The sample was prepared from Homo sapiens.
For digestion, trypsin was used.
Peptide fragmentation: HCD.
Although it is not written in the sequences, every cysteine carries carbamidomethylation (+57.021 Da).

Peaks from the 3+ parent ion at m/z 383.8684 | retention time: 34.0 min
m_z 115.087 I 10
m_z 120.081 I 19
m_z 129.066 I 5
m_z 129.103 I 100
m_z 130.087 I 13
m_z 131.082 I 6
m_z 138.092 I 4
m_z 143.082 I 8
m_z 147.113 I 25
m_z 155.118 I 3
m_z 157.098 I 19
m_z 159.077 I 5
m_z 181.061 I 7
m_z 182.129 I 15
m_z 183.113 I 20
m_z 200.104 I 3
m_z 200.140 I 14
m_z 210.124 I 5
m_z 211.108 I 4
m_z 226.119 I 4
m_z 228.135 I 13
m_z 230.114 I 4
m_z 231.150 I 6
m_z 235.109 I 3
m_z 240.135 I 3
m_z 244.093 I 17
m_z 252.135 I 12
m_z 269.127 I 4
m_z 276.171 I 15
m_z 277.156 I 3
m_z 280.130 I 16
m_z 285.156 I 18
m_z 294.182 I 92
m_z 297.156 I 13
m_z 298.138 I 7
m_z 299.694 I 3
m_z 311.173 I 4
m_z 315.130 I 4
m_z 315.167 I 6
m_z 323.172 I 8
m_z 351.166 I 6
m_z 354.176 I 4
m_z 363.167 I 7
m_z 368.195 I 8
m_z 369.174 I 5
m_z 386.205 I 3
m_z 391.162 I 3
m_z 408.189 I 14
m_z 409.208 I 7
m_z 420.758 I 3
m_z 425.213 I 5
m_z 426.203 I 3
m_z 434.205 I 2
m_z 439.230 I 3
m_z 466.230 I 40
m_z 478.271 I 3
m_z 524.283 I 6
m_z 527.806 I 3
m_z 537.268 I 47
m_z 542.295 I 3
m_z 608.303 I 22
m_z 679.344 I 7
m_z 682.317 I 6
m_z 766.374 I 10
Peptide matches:
  GVQVSAAAGDFK, probability 0.99
Modifications: none; Molecular formula: C50H80N14O17; Calculated mass: 1148.5826 Da; Precursor mass error: +0.7 ppm; Share of listed intensity explained: 74%; Taxon: Homo sapiens; Precursor neutral mass: 1148.583 Da; Order not fixed by the main ion series: G1-V2
Interpreted peaks: 115.087 int(AA-CO) | 120.081 imm F | 129.066 int(AG) | 129.103 a2 | 130.087 y1-NH3 | 131.082 int(SA-CO) | 143.082 int(AA) | 147.113 y1 | 157.098 b2 | 159.077 int(SA) | 200.104 int(AAG) | 200.140 int(VQ-CO) | 228.135 int(VQ) | 230.114 int(SAA) | 244.093 int(AGD) | 276.171 y2-H2O | 277.156 y2-NH3 | 285.156 b3 | 294.182 y2 | 297.156 int(QVS-H2O) | 315.130 int(AAGD) | 315.167 int(QVS) | 386.205 int(QVSA) | 391.162 int(AGDF) | 409.208 y3 | 466.230 y4 | 524.283 b6-H2O | 537.268 y5 | 542.295 b6 | 608.303 y6 | 679.344 y7 | 766.374 y8